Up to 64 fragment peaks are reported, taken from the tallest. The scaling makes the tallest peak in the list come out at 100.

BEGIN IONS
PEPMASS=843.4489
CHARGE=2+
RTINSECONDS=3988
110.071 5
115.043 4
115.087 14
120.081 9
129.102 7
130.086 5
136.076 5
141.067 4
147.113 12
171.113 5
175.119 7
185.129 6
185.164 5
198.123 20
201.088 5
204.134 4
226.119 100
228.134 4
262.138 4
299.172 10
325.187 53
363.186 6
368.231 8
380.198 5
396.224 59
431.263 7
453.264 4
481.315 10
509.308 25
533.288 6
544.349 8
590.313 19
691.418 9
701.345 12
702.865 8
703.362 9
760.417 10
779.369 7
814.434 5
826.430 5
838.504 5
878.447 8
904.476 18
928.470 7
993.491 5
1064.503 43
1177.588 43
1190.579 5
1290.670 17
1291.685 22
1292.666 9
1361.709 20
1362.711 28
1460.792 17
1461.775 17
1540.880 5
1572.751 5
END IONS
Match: PQVAIIC(cam)GSGLGGLTDK
Estimated confidence: 0.99
Modifications: carbamidomethylation on C7
Error: +0.9 ppm
Cleavages seen: 12 of 16
Protein match: Purine nucleoside phosphorylase (PNP, P00491)
Precursor neutral mass: 1684.883 Da
Order not shown by the fragments: P1-Q2, G8-S9, G10-L11, G13-L14
Explained peaks: 129.102 (y1-H2O) | 130.086 (y1-NH3) | 147.113 (y1) | 171.113 (internal VA) | 185.129 (internal AI) | 198.123 (a2) | 226.119 (b2) | 228.134 (internal QV) | 262.138 (y2) | 299.172 (internal QVA) | 325.187 (b3) | 363.186 (y3) | 368.231 (a4) | 396.224 (b4) | 481.315 (a5) | 509.308 (b5) | 533.288 (y5) | 590.313 (y6) | 760.417 (y8) | 904.476 (y10) | 1064.503 (y11) | 1177.588 (y12) | 1290.670 (y13) | 1291.685 (y13 iso1) | 1361.709 (y14) | 1362.711 (y14 iso1)

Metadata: The sample derives from Homo sapiens. Kidney biopsies from children and adults with idiopathic nephrotic syndrome, classified as minimal change disease or focal segmental glomerulosclerosis across three age groups, were laser-microdissected into glomeruli and tubulointerstitium and analysed by label-free proteomics. The aim was to find proteomic patterns related to histological pattern and age. Sample details: material: laser-microdissected kidney biopsy tissue (FFPE); clinical group: idiopathic nephrotic syndrome. The sample was digested using trypsin. For these measurements the instrument was Orbitrap Exploris 480 and fragmentation was done by HCD.